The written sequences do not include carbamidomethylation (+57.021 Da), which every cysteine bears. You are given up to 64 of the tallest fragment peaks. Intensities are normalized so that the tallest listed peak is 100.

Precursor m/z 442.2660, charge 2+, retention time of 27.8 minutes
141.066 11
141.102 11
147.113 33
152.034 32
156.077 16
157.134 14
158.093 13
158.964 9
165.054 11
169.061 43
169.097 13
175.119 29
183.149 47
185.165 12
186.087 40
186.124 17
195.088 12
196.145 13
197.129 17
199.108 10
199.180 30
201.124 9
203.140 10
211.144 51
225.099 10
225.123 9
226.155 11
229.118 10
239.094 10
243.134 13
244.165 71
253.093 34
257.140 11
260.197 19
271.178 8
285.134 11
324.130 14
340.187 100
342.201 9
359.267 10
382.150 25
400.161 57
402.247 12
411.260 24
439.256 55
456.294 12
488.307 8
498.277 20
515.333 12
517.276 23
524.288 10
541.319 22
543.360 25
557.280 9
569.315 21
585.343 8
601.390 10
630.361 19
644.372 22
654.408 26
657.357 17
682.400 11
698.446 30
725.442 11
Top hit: GQPLEVIK, probability 99%
Modifications: none | Formula: C40H70N10O12 | Precursor mass error: -0.0 ppm | Share of listed intensity explained: 15% | Backbone bonds with an ion: 6 of 7 | Organism: Madurella mycetomatis | Measured neutral mass: 882.517 Da | Cleavage: one end was not made by the enzyme | Residues whose order the peaks leave open: G1-Q2
Identified fragments:
141.066 11 ?
141.102 11 ?
147.113 33 y(1)
152.034 32 ?
156.077 16 ?
157.134 14 ?
158.093 13 a(2)
158.964 9 ?
165.054 11 ?
169.061 43 b(2)-NH3
169.097 13 ?
175.119 29 ?
183.149 47 ?
185.165 12 ?
186.087 40 b(2)
186.124 17 ?
195.088 12 ?
196.145 13 ?
197.129 17 ?
199.108 10 ?
199.180 30 ?
201.124 9 ?
203.140 10 ?
211.144 51 ?
225.099 10 ?
225.123 9 ?
226.155 11 ?
229.118 10 ?
239.094 10 ?
243.134 13 ?
244.165 71 ?
253.093 34 ?
257.140 11 ?
260.197 19 y(2)
271.178 8 ?
285.134 11 ?
324.130 14 ?
340.187 100 ?
342.201 9 ?
359.267 10 y(3)
382.150 25 ?
400.161 57 ?
402.247 12 ?
411.260 24 ?
439.256 55 ?
456.294 12 ?
488.307 8 y(4)
498.277 20 ?
515.333 12 ?
517.276 23 ?
524.288 10 ?
541.319 22 ?
543.360 25 ?
557.280 9 ?
569.315 21 ?
585.343 8 ?
601.390 10 y(5)
630.361 19 ?
644.372 22 ?
654.408 26 ?
657.357 17 ?
682.400 11 ?
698.446 30 y(6)
725.442 11 ?

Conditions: Species: Madurella mycetomatis. The sample: strain: MM55; material: mycelia; treatment: iron limitation; time: 7 days; medium: iron-deplete yeast nitrogen base with glucose and glutamine, pH 6.5; extract: SDS lysate, FASP tryptic digest. Protein cleavage by trypsin. Tandem mass spectra were obtained on Q Exactive by means of HCD fragmentation.